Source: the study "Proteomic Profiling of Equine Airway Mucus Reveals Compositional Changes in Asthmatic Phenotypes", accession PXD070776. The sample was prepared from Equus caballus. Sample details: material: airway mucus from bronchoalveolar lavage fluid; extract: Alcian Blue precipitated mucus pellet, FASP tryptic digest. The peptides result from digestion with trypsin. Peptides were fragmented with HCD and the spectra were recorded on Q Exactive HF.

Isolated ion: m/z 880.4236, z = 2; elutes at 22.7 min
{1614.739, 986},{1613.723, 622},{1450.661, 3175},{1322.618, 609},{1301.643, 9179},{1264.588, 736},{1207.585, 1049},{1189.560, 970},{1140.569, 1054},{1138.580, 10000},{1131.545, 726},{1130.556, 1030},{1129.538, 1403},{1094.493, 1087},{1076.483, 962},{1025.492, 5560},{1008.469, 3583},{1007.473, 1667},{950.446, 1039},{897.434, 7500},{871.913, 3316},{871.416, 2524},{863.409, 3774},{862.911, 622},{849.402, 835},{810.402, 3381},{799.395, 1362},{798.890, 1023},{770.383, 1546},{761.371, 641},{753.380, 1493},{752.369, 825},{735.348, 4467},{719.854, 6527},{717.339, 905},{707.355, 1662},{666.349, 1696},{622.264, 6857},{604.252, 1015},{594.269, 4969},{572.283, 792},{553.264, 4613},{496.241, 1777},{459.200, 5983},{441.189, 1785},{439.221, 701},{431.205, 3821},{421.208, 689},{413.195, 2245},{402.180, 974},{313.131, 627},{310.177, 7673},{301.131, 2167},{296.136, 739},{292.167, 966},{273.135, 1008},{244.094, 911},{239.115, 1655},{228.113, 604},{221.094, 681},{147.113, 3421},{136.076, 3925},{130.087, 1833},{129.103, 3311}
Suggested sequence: YGTHYLQSGSLGGEYK, probability 99%
PTMs: none; Formula: C79H114N20O26; Theoretical neutral mass: 1758.8213 Da; Precursor mass error: +6.4 ppm; Intensity explained: 91%; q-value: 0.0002; Residues whose order the peaks leave open: none
Identified fragments: y1-H2O 129.103; y1-NH3 130.087; imm Y 136.076; y1 147.113; b2 221.094; internal-TH 239.115; internal-GGE 244.094; internal-HY-CO 273.135; y2-H2O 292.167; internal-GTH 296.136; internal-HY 301.131; y2 310.177; internal-THY 402.180; y3-H2O 421.208; a4 431.205; y3 439.221; b4-H2O 441.189; b4 459.200; y4 496.241; y5 553.264; a5 594.269; b5-H2O 604.252; b5 622.264; y6 666.349; a6 707.355; b6-H2O 717.339; y13++ 719.854; b6 735.348; y7 753.380; y14-H2O++ 761.371; y14++ 770.383; y15++ 798.890; y15++ iso1 799.395; y8 810.402; b7 863.409; precursor-H2O++ 871.416; precursor-NH3++ 871.913; y9 897.434; b8 950.446; y10-NH3 1008.469; y10 1025.492; b10-H2O 1076.483; b10 1094.493; y11 1138.580; b11-H2O 1189.560; b11 1207.585; y12 1301.643; b14 1450.661; b15 1613.723; b15 iso1 1614.739